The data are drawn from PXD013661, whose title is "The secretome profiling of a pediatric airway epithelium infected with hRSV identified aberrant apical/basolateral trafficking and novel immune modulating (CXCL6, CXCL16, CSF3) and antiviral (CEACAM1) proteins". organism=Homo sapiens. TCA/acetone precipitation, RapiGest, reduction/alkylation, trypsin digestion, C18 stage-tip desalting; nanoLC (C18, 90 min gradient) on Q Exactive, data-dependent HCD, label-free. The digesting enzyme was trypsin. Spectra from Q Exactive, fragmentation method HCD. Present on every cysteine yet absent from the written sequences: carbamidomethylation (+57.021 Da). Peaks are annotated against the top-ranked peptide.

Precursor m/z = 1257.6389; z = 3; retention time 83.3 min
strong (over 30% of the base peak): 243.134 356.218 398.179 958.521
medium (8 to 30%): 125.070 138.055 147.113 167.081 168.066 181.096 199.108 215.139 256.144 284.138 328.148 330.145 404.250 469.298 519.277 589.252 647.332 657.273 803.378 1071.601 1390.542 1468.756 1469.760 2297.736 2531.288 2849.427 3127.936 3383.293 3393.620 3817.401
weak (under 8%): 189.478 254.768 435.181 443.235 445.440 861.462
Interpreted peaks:
- y1, 147.11
- y4, 404.25
- y5, 519.28
- y6, 647.33
- y8, 861.46
- y9, 958.52
- y10, 1071.60
- b2, 243.13
- b3, 356.22
- b4, 469.30
- a2, 215.14
- int. PT-H2O, 181.10
- int. PT, 199.11
- int. PW-CO, 256.14
- int. PW, 284.14
- int. EPT, 328.15
- int. PWN, 398.18
- int. PTEVDD, 657.27
Possible identities:
  IELLPSYSTATLIDEPTEVDDPWNLPTLQDSGIK - high, 90%
Mods: none; Precursor mass error: +3.3 ppm; Explained intensity: 69%; Protein: Sodium-dependent phosphate transport protein 2B (SLC34A2, O95436); Protein's organism: Homo sapiens; Residues the ladder does not order: I1-E2, P5-N24, T27-L28, S31-I33